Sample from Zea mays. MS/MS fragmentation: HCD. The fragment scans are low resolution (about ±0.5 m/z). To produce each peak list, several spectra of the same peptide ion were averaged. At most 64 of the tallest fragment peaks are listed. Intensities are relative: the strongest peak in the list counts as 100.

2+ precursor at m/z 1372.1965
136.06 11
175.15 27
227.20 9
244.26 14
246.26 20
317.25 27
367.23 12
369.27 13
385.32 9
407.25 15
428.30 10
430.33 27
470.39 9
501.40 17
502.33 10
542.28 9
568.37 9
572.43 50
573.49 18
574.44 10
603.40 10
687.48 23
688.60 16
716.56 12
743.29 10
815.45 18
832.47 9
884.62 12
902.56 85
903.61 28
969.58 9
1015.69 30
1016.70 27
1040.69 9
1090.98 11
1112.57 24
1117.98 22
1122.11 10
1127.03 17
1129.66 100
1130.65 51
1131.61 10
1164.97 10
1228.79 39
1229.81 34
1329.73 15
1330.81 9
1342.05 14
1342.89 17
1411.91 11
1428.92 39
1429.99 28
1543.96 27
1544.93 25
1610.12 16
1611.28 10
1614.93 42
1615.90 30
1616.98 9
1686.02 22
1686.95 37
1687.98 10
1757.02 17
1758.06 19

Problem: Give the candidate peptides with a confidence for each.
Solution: {"LLASAGGSGSGEAAADSLVNLSQDAALAAR": 0.99}

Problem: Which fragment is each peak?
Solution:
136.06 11 ?
175.15 27 y1
227.20 9 b2
244.26 14 ?
246.26 20 y2
317.25 27 y3
367.23 12 ?
369.27 13 ?
385.32 9 b4
407.25 15 ?
428.30 10 a5
430.33 27 y4
470.39 9 ?
501.40 17 y5
502.33 10 ?
542.28 9 ?
568.37 9 ?
572.43 50 y6
573.49 18 y6 M+1
574.44 10 ?
603.40 10 ?
687.48 23 y7
688.60 16 ?
716.56 12 ?
743.29 10 ?
815.45 18 y8
832.47 9 ?
884.62 12 y9-H2O
902.56 85 y9
903.61 28 y9 M+1
969.58 9 b12-H2O
1015.69 30 y10
1016.70 27 ?
1040.69 9 b13-H2O
1090.98 11 ?
1112.57 24 y11-NH3 or b14-NH3
1117.98 22 ?
1122.11 10 ?
1127.03 17 ?
1129.66 100 y11 or b14
1130.65 51 ?
1131.61 10 ?
1164.97 10 ?
1228.79 39 y12
1229.81 34 y12 M+1
1329.73 15 ?
1330.81 9 ?
1342.05 14 ?
1342.89 17 ?
1411.91 11 y14-NH3
1428.92 39 y14
1429.99 28 y14 M+1
1543.96 27 y15
1544.93 25 y15 M+1
1610.12 16 ?
1611.28 10 ?
1614.93 42 y16
1615.90 30 y16 M+1
1616.98 9 ?
1686.02 22 y17
1686.95 37 ?
1687.98 10 ?
1757.02 17 y18
1758.06 19 y18 M+1

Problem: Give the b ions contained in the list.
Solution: b2 and b4.

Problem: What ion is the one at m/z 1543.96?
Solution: The annotation at m/z 1543.96 is y15, which stands for the last 15 residues (DSLVNLSQDAALAAR), charge 1+.

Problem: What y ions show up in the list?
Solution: y1, y2, y3, y4, y5, y6, y7, y8, y9, y10, y12, y14, y15, y16, y17 and y18.